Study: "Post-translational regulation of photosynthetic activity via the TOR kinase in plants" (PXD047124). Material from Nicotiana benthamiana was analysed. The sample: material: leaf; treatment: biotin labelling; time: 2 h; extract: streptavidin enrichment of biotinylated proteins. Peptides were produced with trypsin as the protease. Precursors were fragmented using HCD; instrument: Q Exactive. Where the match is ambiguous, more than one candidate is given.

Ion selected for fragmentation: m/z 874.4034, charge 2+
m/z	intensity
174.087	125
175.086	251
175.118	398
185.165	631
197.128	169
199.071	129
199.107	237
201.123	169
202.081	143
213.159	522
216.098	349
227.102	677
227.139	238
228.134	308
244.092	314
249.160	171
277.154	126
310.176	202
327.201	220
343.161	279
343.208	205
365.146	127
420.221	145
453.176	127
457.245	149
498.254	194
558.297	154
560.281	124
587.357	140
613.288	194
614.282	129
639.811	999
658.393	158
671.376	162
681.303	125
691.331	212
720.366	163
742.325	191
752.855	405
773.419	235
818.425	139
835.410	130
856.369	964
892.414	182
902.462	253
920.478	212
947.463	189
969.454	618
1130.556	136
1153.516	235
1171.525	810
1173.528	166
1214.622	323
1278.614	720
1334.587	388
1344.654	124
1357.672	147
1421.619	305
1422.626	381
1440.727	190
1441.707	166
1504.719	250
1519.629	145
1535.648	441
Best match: NEPEPSFEM[Oxidation]LTNPAR
Certainty: firm, 99%
Formula: C74H114N20O27S
Assigned peaks: {"639.81": "y11²⁺", "1278.61": "y11", "752.86": "y13²⁺", "175.12": "y1", "216.10": "a2", "1214.62": "y11-CH4SO", "244.09": "b2", "1504.72": "y13", "343.21": "y3", "947.46": "y8", "671.38": "y6", "558.30": "y5", "457.25": "y4", "818.43": "y7"}